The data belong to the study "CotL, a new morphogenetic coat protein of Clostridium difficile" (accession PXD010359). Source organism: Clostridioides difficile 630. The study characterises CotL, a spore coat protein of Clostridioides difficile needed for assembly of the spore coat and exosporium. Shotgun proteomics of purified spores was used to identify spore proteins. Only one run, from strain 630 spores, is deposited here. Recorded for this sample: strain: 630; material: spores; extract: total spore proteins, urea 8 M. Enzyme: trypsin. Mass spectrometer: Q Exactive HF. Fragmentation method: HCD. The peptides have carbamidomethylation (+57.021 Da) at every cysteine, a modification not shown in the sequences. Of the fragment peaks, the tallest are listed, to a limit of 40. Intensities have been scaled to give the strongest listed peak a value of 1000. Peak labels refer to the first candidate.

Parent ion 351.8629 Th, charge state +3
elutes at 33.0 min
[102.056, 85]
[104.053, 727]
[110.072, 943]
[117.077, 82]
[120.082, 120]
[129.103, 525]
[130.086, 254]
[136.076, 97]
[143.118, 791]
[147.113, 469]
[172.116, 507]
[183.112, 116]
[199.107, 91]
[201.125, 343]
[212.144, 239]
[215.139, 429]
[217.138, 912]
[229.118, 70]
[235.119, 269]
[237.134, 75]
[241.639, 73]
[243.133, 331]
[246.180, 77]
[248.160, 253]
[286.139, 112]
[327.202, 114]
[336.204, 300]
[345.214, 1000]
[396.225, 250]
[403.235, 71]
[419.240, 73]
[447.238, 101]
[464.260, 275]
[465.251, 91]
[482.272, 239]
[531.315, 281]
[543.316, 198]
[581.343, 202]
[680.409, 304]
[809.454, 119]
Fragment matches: 147.113: y1, 248.160: y2, 345.214: y3, 482.272: y4, 241.639: y4++, 581.343: y5, 680.409: y6, 809.454: y7, 129.103: y1-H2O, 130.086: y1-NH3, 327.202: y3-H2O, 464.260: y4-H2O, 465.251: y4-NH3, 396.225: y7-H2O++, 217.138: a2, 199.107: internal-PT, 201.125: internal-EV-CO, 215.139: internal-LE-CO, 229.118: internal-EV, 235.119: internal-HP, 237.134: internal-VH, 243.133: internal-LE, 336.204: internal-VVH, 102.056: imm. E, 104.053: imm. M, 110.072: imm. H
Likeliest peptide: MLEVVHPTK
Estimated probability: 0.99
Other candidates: none
PTMs: none | Calculated monoisotopic mass: 1052.5689 Da | Precursor mass error: -1.9 ppm | Protein match: Sporulation stage II, protein E (CD630_26850, Q183C1) | Residues: 37-45 | Protein's organism: Clostridioides difficile | Precursor neutral mass: 1052.567 Da | Stretches of unproven order: M1-L2